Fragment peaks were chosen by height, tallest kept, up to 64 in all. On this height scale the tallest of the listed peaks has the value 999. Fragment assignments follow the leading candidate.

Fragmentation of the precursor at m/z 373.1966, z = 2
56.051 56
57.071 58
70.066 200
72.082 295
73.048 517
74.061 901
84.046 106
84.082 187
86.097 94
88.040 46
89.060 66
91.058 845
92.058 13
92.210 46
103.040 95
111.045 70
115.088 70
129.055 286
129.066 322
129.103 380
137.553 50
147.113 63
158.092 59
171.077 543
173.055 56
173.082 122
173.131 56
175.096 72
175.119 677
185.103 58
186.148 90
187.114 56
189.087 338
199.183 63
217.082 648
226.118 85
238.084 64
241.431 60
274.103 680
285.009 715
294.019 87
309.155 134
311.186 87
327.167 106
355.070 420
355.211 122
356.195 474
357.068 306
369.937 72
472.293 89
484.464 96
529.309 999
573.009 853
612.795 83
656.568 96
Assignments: y1 +R at 175.12 | y4 +VPT at 472.29 | y5 +G at 529.31 | b2 +TD at 217.08 | b3 +G at 274.10 | y1-NH3 at 158.09 | y3-H2O at 355.21 | y3-NH3 at 356.20 | a1 at 74.06 | a2 at 189.09 | internal DG at 173.06 | immonium P at 70.07 | immonium V at 72.08 | immonium D at 88.04
First choice: TDGVPTR
Match confidence: 0.45

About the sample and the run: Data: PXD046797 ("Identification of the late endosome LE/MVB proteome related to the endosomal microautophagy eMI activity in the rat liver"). In terms of species, the sample is from Rattus norvegicus. Protease used: trypsin.